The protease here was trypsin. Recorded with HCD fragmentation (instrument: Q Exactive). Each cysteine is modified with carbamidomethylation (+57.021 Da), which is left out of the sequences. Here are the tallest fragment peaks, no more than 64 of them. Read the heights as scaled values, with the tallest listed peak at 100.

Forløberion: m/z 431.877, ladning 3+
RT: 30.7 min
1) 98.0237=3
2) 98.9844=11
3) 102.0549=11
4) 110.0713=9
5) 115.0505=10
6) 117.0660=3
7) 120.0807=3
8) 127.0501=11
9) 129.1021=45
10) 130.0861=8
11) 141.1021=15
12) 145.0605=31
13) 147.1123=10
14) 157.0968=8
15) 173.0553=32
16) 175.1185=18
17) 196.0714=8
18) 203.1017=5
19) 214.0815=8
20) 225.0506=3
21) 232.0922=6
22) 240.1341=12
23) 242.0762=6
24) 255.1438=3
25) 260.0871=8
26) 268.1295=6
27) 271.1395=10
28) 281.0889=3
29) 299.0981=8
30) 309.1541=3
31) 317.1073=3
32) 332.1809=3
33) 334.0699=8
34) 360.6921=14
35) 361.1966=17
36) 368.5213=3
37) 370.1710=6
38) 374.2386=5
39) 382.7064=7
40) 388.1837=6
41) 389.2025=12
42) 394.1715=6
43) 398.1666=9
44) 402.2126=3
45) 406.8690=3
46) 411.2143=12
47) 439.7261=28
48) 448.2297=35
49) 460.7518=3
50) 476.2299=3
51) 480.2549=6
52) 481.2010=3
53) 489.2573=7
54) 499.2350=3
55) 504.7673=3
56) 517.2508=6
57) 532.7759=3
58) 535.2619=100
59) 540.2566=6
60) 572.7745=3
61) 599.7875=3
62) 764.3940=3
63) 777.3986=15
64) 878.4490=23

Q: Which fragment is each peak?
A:
175.1185 → y1
361.1966 → y2
448.2297 → y3
535.2619 → y4
777.3986 → y5
389.2025 → y5^2
878.4490 → y6
439.7261 → y6^2
489.2573 → y7^2
173.0553 → b2
260.0871 → b3
317.1073 → b4
517.2508 → y4-H2O
480.2549 → y7-H2O^2
242.0762 → b3-H2O
299.0981 → b4-H2O
398.1666 → b5-H2O
145.0605 → a2
232.0922 → a3
129.1021 → int. GV-CO
157.0968 → int. GV

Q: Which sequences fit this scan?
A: DGSGVTK[+114.0429]SSWR 99%

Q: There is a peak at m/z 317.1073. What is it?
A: That's b4 at m/z 317.1073, in other words the first 4 residues (DGSG), charge 1+.

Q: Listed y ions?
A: y1, y2, y3, y4, y5, y6 and y7.

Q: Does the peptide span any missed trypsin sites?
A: No, none.